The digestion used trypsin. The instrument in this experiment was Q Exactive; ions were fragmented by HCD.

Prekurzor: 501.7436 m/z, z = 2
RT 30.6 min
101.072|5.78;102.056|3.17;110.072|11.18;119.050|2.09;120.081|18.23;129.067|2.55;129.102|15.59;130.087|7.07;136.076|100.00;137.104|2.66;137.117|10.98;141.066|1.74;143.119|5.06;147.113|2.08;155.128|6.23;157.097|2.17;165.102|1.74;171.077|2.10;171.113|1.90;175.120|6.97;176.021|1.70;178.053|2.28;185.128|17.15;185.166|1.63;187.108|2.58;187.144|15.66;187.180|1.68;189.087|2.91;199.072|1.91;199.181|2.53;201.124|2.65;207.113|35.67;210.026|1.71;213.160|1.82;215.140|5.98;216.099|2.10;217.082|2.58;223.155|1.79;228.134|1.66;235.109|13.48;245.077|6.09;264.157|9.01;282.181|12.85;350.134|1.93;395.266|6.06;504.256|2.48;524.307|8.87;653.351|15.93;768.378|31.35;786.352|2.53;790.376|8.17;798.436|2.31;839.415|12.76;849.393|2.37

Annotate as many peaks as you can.
185.128 y1; 282.181 y2; 395.266 y3; 524.307 y4; 653.351 y5; 768.378 y6; 839.415 y7; 235.109 b2; 350.134 b3; 207.113 a2; 217.082 int DE-CO; 245.077 int DE; 102.056 imm(E); 136.076 imm(Y)

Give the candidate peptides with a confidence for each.
* YADEEIPR[+10.0083] (confident, 99%)

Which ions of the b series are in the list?
b2 and b3.

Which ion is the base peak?
The peak at m/z 136.076 comes from imm(Y), that is, the immonium ion of tyrosine.

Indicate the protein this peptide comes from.
Filamin-B (FLNB, O75369, Homo sapiens), residues 1497 to 1504.